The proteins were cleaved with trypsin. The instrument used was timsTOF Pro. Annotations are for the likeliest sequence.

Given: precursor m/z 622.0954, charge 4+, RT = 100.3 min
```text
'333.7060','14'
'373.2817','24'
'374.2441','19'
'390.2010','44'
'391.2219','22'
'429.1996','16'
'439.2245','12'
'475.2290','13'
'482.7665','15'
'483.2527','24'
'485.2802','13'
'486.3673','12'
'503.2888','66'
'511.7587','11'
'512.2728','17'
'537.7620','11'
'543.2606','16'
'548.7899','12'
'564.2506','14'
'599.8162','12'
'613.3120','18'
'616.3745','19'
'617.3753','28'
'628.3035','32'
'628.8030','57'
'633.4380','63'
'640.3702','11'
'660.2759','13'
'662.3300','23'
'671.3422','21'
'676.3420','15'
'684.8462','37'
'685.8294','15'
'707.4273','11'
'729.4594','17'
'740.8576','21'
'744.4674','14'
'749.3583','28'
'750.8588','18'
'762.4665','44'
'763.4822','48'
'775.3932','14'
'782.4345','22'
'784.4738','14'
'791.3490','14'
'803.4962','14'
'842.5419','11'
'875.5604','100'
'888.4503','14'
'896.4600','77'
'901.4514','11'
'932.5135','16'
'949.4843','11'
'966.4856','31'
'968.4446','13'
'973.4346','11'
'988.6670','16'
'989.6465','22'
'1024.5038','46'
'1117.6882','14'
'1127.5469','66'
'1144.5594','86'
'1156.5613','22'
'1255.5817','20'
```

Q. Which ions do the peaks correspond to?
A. y(3) +LLK = 373.2817, y(4) +L = 486.3673, y(5) +F = 633.4380, y(6) +E = 762.4665, y(7) +L = 875.5604, y(9) +EI = 1117.6882, b(7)^2 = 391.2219, b(8) +D = 896.4600, b(10) +C(pam)G = 1127.5469, b(11) +Q = 1255.5817, b(11)^2 = 628.3035, b(12)^2 +L = 684.8462, b(13)^2 +E = 749.3583, y(6)-18 = 744.4674, b(13)-17^2 = 740.8576, internal-FLL = 374.2441, internal-LEF = 390.2010, internal-ILEF = 503.2888

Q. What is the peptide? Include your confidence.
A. KPLHYAADC(pam)GQLEILEFLLLK (high)